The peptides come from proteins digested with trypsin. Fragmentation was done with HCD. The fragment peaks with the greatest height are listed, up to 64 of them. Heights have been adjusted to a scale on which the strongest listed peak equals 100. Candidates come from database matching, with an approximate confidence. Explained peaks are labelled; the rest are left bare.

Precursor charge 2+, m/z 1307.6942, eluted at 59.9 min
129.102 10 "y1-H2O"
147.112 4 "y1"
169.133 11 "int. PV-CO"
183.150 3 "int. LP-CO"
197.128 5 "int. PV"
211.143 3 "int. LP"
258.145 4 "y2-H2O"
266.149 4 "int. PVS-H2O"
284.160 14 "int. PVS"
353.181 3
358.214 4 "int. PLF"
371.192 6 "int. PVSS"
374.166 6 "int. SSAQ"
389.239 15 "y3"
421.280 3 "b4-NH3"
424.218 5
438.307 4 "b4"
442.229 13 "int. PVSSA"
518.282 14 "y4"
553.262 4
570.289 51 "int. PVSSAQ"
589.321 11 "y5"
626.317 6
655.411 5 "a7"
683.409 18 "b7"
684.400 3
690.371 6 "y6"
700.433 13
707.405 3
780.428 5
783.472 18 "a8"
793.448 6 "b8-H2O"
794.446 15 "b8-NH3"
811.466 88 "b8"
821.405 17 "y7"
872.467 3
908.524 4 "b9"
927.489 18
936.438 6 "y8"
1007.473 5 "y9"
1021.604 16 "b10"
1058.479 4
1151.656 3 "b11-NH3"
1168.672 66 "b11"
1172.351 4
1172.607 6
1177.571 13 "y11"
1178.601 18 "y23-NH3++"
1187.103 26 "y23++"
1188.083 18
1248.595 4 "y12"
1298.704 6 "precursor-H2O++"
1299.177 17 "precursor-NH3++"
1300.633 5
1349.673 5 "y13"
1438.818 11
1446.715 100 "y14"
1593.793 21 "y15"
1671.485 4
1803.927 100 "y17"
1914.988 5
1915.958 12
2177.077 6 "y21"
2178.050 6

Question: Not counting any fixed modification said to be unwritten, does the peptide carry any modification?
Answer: Yes. To report: deamidation on Q24.

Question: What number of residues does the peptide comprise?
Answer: Residues: 25.

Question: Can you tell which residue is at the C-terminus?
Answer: Lysine (K).

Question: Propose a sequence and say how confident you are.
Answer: KLPVSSAQPLFPTAGLADMTAELQ(+0.98)K
Confidence: almost certain
Next best: n/a